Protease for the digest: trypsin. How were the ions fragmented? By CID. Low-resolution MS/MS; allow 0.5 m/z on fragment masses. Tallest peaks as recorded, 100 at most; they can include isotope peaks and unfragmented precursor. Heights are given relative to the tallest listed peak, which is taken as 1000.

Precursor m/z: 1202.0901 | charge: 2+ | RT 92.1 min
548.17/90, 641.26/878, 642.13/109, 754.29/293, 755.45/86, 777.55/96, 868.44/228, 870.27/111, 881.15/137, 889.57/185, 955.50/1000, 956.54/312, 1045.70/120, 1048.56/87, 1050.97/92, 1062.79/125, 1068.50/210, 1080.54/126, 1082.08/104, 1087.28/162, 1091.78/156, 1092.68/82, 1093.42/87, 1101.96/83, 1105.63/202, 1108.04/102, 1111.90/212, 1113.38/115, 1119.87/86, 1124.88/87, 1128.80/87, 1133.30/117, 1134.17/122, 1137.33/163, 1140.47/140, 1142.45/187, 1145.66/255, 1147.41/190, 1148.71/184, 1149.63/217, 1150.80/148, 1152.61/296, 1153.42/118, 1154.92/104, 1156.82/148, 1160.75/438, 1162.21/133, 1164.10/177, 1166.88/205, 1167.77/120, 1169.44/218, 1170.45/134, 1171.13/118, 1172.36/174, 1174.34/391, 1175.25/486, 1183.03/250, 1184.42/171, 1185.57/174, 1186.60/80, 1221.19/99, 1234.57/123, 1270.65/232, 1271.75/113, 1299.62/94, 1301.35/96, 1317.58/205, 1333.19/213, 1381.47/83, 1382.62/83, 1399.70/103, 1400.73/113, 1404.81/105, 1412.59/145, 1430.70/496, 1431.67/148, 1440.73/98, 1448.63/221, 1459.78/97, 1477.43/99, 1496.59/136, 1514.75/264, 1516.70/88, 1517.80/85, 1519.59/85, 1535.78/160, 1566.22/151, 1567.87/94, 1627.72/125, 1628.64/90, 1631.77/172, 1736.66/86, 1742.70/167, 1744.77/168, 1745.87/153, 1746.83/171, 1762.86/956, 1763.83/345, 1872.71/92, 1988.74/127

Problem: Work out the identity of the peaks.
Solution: 641.26: y5, 754.29: y6 +L, 868.44: y7 +N, 955.50: y8 +S, 1068.50: y9 +L, 1169.44: y10 +T, 1270.65: y11 +T, 1399.70: y12 +E, 1514.75: y13 +D, 1627.72: y14 +I, 1742.70: y15 +D, 1234.57: b10, 1448.63: b12 +TL, 1535.78: b13 +S, 1762.86: b15 +NL, 1382.62: y12-NH3, 1317.58: b11-H2O, 1430.70: b12-H2O, 1631.77: b14-H2O, 1744.77: b15-H2O, 642.13: y5 isotope, 755.45: y6 isotope, 956.54: y8 isotope, 1170.45: y10 isotope, 1271.75: y11 isotope, 1400.73: y12 isotope, 1431.67: b12-H2O isotope, 1628.64: y14 isotope, 1745.87: b15-H2O isotope, 1763.83: b15 isotope

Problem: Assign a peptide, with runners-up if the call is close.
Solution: EVWVFDIDETTLSNLPYYAK
ID confidence: 99%
Also possible: none in contention

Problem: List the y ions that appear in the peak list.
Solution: y5, y6, y7, y8, y9, y10, y11, y12, y13, y14 and y15.

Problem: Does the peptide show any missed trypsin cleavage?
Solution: No missed cleavages.